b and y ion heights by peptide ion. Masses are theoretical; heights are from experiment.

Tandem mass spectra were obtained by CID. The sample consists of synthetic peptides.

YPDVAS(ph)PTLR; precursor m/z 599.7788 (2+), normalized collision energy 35
* 175.119 / 40 "y1"
* 261.123 / 80 "b2"
* 288.203 / 50 "y2"
* 327.155 / 20 "y5++"
* 362.673 / 20 "y6++"
* 376.150 / 130 "b3"
* 389.251 / 30 "y3"
* 412.207 / 1000 "y7++"
* 469.721 / 370 "y8++"
* 475.219 / 150 "b4"
* 486.303 / 450 "y4"
* 518.247 / 520 "y9++"
* 546.256 / 160 "b5"
* 653.302 / 130 "y5"
* 713.254 / 20 "b6"
* 724.339 / 250 "y6"
* 823.407 / 90 "y7"
* 938.434 / 180 "y8"
* 1024.439 / 20 "b9"
* 1035.487 / 40 "y9"

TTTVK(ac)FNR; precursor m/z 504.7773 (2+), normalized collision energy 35
* 175.119 / 130 "y1"
* 203.103 / 250 "b2"
* 287.166 / 20 "b5++"
* 289.162 / 190 "y2"
* 304.150 / 60 "b3"
* 353.206 / 30 "y5++"
* 403.219 / 960 "b4"
* 436.230 / 470 "y3"
* 454.253 / 90 "y7++"
* 573.324 / 120 "b5"
* 606.336 / 760 "y4"
* 705.404 / 300 "y5"
* 720.393 / 60 "b6"
* 806.452 / 1000 "y6"
* 834.436 / 40 "b7"

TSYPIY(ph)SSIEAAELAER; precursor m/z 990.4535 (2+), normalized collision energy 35
* 375.199 / 20 "y3"
* 488.283 / 40 "y4"
* 617.325 / 60 "y5"
* 688.362 / 50 "y6"
* 759.400 / 60 "y7"
* 805.317 / 30 "b6"
* 814.882 / 1000 "y14++"
* 888.442 / 100 "y8"
* 896.414 / 340 "y15++"
* 979.381 / 10 "b8"
* 1001.526 / 30 "y9"
* 1088.558 / 40 "y10"
* 1092.465 / 20 "b9"
* 1175.590 / 80 "y11"
* 1221.508 / 20 "b10"
* 1292.545 / 10 "b11"
* 1363.582 / 10 "b12"
* 1418.620 / 50 "y12"
* 1492.624 / 20 "b13"
* 1628.757 / 30 "y14"

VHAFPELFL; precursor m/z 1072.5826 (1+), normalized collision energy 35
* 308.172 / 40 "b3"
* 392.254 / 20 "y3"
* 455.240 / 160 "b4"
* 552.293 / 10 "b5"
* 618.350 / 460 "y5"
* 681.336 / 60 "b6"
* 765.418 / 210 "y6"
* 794.420 / 550 "b7"
* 836.455 / 80 "y7"
* 941.488 / 1000 "b8"
* 973.514 / 40 "y8"

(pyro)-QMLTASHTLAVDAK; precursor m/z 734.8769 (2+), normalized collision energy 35
* 218.150 / 220 "y2"
* 243.080 / 50 "b2"
* 333.177 / 260 "y3"
* 356.164 / 90 "b3"
* 359.211 / 30 "y7++"
* 427.197 / 160 "b8++"
* 432.245 / 160 "y4"
* 457.212 / 240 "b4"
* 471.256 / 80 "y9++"
* 483.739 / 110 "b9++"
* 503.282 / 250 "y5"
* 506.775 / 130 "y10++"
* 519.258 / 70 "b10++"
* 528.249 / 80 "b5"
* 557.299 / 290 "y11++"
* 568.792 / 30 "b11++"
* 613.841 / 210 "y12++"
* 615.281 / 100 "b6"
* 616.366 / 240 "y6"
* 626.306 / 20 "b12++"
* 661.824 / 60 "b13++"
* 679.361 / 30 "y13++"
* 717.414 / 810 "y7"
* 752.340 / 100 "b7"
* 853.387 / 210 "b8"
* 854.473 / 530 "y8"
* 941.505 / 910 "y9"
* 966.471 / 250 "b9"
* 1012.542 / 400 "y10"
* 1037.508 / 400 "b10"
* 1113.590 / 110 "y11"
* 1136.577 / 430 "b11"
* 1226.674 / 20 "y12"
* 1251.604 / 1000 "b12"
* 1322.641 / 190 "b13"

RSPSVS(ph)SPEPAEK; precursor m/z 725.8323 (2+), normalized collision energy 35
* 244.140 / 120 "b2"
* 276.155 / 60 "y2"
* 335.674 / 80 "y6++"
* 341.193 / 50 "b3"
* 347.193 / 20 "y3"
* 379.190 / 10 "y7++"
* 428.225 / 90 "b4"
* 439.692 / 30 "b8++"
* 444.245 / 1000 "y4"
* 462.689 / 20 "y8++"
* 504.213 / 50 "b9++"
* 512.223 / 30 "y9++"
* 527.294 / 280 "b5"
* 552.740 / 90 "b10++"
* 555.739 / 50 "y10++"
* 573.288 / 80 "y5"
* 588.258 / 30 "b11++"
* 604.266 / 340 "y11++"
* 647.782 / 60 "y12++"
* 652.780 / 120 "b12++"
* 670.341 / 270 "y6"
* 694.292 / 700 "b6"
* 757.373 / 450 "y7"
* 781.324 / 50 "b7"
* 878.377 / 20 "b8"
* 924.371 / 120 "y8"
* 1007.419 / 410 "b9"
* 1023.439 / 50 "y9"
* 1104.472 / 20 "b10"
* 1110.471 / 70 "y10"
* 1175.509 / 60 "b11"
* 1207.524 / 270 "y11"
* 1294.556 / 10 "y12"
* 1304.552 / 60 "b12"

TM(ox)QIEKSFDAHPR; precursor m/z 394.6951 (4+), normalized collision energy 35
* 175.119 / 40 "y1"
* 199.103 / 10 "y5+++"
* 205.119 / 60 "y3++"
* 240.638 / 1000 "y4++"
* 249.090 / 50 "b2"
* 272.172 / 490 "y2"
* 277.137 / 10 "y7+++"
* 298.151 / 20 "y5++"
* 319.835 / 60 "y8+++"
* 362.849 / 40 "y9+++"
* 371.685 / 30 "y6++"
* 374.189 / 260 "b6++"
* 377.149 / 70 "b3"
* 400.544 / 30 "y10+++"
* 409.231 / 50 "y3"
* 415.201 / 140 "y7++"
* 417.705 / 20 "b7++"
* 435.536 / 110 "b11+++"
* 443.230 / 260 "y11+++"
* 467.887 / 30 "b12+++"
* 479.249 / 90 "y8++"
* 480.268 / 50 "y4"
* 490.233 / 70 "b4"
* 491.239 / 30 "b8++"
* 492.242 / 490 "y12+++"
* 543.770 / 30 "y9++"
* 548.753 / 410 "b9++"
* 584.271 / 30 "b10++"
* 595.295 / 20 "y5"
* 600.312 / 40 "y10++"
* 619.276 / 50 "b5"
* 664.341 / 10 "y11++"

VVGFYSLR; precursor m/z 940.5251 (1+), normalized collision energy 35
* 288.203 / 286 "y2"
* 375.235 / 881 "y3"
* 403.234 / 428 "b4"
* 538.298 / 1000 "y4"
* 566.297 / 428 "b5"
* 653.329 / 262 "b6"
* 685.367 / 476 "y5"
* 742.388 / 833 "y6"
* 766.413 / 452 "b7"
* 841.457 / 119 "y7"

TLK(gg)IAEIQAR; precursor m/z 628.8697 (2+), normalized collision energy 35
* 215.139 / 20 "b2"
* 246.156 / 90 "y2"
* 374.215 / 140 "y3"
* 400.735 / 20 "y7++"
* 442.266 / 20 "b7++"
* 457.277 / 410 "b3"
* 487.299 / 190 "y4"
* 506.295 / 200 "b8++"
* 521.804 / 1000 "y8++"
* 541.814 / 10 "b9++"
* 570.361 / 240 "b4"
* 578.346 / 40 "y9++"
* 616.341 / 200 "y5"
* 641.398 / 100 "b5"
* 687.378 / 650 "y6"
* 770.441 / 80 "b6"
* 800.462 / 640 "y7"
* 883.525 / 100 "b7"
* 1011.583 / 90 "b8"
* 1042.600 / 70 "y8"
* 1082.620 / 30 "b9"

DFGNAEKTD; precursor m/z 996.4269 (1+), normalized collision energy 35
* 363.187 / 110 "y3"
* 434.167 / 40 "b4"
* 492.230 / 110 "y4"
* 505.204 / 170 "b5"
* 563.267 / 80 "y5"
* 634.247 / 300 "b6"
* 677.310 / 30 "y6"
* 734.332 / 190 "y7"
* 762.342 / 170 "b7"
* 863.389 / 1000 "b8"
* 881.400 / 890 "y8"

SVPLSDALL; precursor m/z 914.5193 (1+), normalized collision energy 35
* 484.277 / 60 "b5"
* 518.282 / 20 "y5"
* 599.304 / 20 "b6"
* 670.341 / 100 "b7"
* 728.419 / 1000 "y7"
* 783.425 / 280 "b8"